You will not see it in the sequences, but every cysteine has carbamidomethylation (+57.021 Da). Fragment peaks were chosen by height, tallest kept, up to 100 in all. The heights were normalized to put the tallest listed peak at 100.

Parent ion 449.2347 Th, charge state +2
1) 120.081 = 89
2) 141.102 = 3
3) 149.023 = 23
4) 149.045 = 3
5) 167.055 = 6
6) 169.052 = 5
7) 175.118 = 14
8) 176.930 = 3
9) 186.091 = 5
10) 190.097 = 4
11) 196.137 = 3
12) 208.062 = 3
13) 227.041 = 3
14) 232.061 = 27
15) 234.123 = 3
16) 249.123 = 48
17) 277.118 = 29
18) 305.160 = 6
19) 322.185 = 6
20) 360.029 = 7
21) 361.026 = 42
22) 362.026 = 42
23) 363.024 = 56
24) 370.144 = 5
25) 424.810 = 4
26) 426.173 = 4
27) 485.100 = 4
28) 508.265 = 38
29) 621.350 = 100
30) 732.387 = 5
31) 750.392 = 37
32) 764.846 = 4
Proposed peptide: FEIWFR
Match confidence: 50%
Alternative assignments: FELWFR, probability 50%
Measured neutral mass: 896.455 Da
Assignments (best match): 175.118: y1 | 322.185: y2 | 508.265: y3 | 621.350: y4 | 750.392: y5 | 277.118: b2 | 305.160: y2-NH3 | 732.387: y5-H2O | 249.123: a2 | 120.081: F immonium

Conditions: Sample: Homo sapiens. Peptides were generated by digestion with trypsin. Fragment ions were generated by HCD.